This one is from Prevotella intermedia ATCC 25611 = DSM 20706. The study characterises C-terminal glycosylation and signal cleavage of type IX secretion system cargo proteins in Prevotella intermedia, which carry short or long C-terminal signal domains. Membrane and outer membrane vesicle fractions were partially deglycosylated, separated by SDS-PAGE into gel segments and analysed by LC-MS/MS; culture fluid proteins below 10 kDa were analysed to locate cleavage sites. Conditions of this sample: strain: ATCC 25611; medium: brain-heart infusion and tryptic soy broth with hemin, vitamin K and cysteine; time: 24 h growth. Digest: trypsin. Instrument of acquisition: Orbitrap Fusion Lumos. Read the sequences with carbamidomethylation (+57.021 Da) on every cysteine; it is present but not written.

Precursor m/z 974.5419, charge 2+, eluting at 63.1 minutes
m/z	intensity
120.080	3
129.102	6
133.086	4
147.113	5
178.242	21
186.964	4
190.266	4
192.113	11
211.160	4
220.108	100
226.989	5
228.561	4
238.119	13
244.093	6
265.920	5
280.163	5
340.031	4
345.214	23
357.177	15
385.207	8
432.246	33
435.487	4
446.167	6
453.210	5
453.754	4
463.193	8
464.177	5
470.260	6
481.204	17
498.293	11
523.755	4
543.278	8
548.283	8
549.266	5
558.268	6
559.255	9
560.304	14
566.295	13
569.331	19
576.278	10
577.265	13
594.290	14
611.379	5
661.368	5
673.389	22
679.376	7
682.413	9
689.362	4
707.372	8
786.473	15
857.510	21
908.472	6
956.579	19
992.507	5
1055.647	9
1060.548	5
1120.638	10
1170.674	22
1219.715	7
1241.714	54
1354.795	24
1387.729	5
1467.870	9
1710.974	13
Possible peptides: not identified